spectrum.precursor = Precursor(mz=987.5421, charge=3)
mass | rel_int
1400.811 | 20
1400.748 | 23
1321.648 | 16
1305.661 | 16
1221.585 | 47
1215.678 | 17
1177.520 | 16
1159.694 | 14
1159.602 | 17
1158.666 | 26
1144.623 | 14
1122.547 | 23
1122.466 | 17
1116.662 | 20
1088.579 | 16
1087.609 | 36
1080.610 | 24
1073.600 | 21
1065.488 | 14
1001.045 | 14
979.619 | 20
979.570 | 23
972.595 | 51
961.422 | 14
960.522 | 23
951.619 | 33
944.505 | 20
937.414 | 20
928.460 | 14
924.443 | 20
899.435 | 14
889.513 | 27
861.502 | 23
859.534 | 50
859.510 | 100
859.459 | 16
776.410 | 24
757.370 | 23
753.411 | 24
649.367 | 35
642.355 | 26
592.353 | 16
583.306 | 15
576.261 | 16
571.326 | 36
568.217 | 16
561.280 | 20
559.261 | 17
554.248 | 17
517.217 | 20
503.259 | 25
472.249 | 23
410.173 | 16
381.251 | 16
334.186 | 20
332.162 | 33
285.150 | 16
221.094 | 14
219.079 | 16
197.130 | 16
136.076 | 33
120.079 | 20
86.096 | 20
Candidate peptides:
  VRPGETLLIHSGSGGVGQAAIAIALSLGC(cam)R - 60%
  something else - 40%
Neutral mass: 2959.604 Da
Explained peaks:
- y7, 776.410
- y9, 960.522
- y10, 1073.600
- y11, 1144.623
- y12, 1215.678
- y14, 1400.748
- b7, 753.411
- b9, 979.570
- b10, 1116.662
- b20 2+, 944.505
- b21 2+, 1001.045
- y9-NH3 2+, 472.249
- b2-NH3 2+, 120.079
- immonium L/I, 86.096

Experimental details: Organism(s): Homo sapiens. Conditions of this sample: material: induced pluripotent stem cells; strain: 32R1-P32. Digested with trypsin. Which instrument? TripleTOF 5600.